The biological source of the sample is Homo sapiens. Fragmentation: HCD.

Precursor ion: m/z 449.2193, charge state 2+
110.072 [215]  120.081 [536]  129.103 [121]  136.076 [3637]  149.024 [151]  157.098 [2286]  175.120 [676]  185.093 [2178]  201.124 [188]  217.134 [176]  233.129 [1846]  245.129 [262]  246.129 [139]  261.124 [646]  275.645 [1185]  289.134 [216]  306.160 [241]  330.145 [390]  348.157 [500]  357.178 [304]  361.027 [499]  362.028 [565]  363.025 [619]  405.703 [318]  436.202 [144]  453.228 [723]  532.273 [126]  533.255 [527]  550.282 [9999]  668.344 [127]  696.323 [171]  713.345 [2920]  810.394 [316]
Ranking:
* SPYPFMR, high
Modified residues: none
Theoretical neutral mass: 896.4215 Da
Precursor mass error: +2.9 ppm
Matched intensity: 92%
Bond coverage: 6 of 6
Protein: Transmembrane protein 182 (TMEM182, Q6ZP80)
Protein positions: 92-98
Taxon: Homo sapiens
Order not shown by the fragments: none
Labelled peaks:
m/z 175.120: y1
m/z 306.160: y2
m/z 453.228: y3
m/z 550.282: y4
m/z 275.645: y4²⁺
m/z 713.345: y5
m/z 357.178: y5²⁺
m/z 810.394: y6
m/z 405.703: y6²⁺
m/z 185.093: b2
m/z 348.157: b3
m/z 289.134: y2-NH3
m/z 436.202: y3-NH3
m/z 532.273: y4-H2O
m/z 533.255: y4-NH3
m/z 696.323: y5-NH3
m/z 330.145: b3-H2O
m/z 157.098: a2
m/z 217.134: PF-CO internal
m/z 233.129: PY-CO internal
m/z 245.129: PF internal
m/z 261.124: PY internal
m/z 120.081: Imm-F
m/z 136.076: Imm-Y